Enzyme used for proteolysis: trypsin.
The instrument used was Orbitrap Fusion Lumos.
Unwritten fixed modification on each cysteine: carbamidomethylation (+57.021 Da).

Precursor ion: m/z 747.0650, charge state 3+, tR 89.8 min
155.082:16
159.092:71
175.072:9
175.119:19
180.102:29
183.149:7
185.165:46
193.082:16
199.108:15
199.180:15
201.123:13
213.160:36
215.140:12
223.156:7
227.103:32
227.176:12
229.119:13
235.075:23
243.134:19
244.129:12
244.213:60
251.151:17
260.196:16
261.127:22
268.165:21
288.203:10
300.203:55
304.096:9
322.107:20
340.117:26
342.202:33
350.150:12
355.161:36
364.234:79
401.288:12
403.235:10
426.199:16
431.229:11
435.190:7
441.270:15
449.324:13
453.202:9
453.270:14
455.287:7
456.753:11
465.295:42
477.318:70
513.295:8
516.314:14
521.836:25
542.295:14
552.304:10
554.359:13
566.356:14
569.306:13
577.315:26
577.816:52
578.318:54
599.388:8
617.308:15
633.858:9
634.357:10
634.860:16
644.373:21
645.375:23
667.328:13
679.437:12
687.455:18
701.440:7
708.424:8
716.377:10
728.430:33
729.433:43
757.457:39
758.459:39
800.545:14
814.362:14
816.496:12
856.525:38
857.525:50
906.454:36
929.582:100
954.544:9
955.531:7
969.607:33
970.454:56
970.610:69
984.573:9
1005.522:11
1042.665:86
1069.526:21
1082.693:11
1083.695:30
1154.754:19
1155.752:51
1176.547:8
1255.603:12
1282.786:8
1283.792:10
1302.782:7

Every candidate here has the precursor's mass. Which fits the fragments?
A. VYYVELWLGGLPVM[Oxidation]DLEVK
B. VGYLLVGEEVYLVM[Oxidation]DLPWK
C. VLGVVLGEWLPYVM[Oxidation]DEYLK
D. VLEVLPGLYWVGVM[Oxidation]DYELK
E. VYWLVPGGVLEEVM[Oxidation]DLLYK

Selected: D, VLEVLPGLYWVGVM[Oxidation]DYELK.

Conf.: near certain, 99%
Fragment annotation:
159.09 → imm. W
185.17 → a2
213.16 → b2
260.20 → y2
342.20 → b3
441.27 → b4
552.30 → y4
554.36 → b5
667.33 → y5
708.42 → b7
814.36 → y6
906.45 → y8-CH4SO
970.45 → y8
984.57 → b9
1005.52 → y9-CH4SO
1069.53 → y9
1255.60 → y10
Looks chimeric with: LIHIPIIEILM[Oxidation]SS [z=2] - y2 193.08, b2 227.18, y3 340.12, b3 364.23, y4 453.20, b4 477.32, b6 687.46, b8 929.58, b9 1042.67, b10 1155.75, b11 1302.78